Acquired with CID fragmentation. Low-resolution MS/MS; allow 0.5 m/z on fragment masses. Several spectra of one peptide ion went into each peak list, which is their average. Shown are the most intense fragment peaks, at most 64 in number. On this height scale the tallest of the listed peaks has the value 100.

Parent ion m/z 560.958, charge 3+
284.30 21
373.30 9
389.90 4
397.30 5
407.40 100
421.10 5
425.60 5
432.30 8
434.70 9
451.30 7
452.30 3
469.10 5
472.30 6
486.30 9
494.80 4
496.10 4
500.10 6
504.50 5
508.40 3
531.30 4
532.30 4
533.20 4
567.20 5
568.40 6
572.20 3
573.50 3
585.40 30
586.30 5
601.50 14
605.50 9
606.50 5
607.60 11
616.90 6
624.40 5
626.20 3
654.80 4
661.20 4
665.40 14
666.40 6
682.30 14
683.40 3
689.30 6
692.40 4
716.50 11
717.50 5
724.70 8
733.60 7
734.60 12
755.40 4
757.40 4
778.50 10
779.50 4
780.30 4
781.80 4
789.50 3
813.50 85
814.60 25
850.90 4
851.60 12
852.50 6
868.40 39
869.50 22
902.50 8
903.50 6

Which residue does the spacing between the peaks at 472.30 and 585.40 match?
The observed gap, 113.10, agrees with the residue mass of leucine or isoleucine (L/I), 113.08.

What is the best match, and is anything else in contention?
VNEELPWPDDLVVR - near certain, 99%

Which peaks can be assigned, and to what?
y3+ (373.30), y7++ (407.40), b7++ (434.70), b4+ (472.30), y4+ (486.30), b5+ (585.40), b5+ M+1 (586.30), y5+ (601.50), y10++ (605.50), b6-NH3+ (665.40), b6-NH3+ M+1 (666.40), b6+ (682.30), b6+ M+1 (683.40), y6+ (716.50), y6+ M+1 (717.50), y12++ (734.60), y7+ (813.50), y7+ M+1 (814.60), b7+ (868.40), b7+ M+1 (869.50)

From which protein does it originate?
Uncharacterized protein YhiI (yhiI, P37626), residues 339 to 352.

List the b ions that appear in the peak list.
b4, b5, b6 and b7.

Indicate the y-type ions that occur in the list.
y3, y4, y5, y6, y7, y10 and y12.

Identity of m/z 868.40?
Assignment for m/z 868.40: b7+, i.e. the first 7 residues (VNEELPW), charge 1+.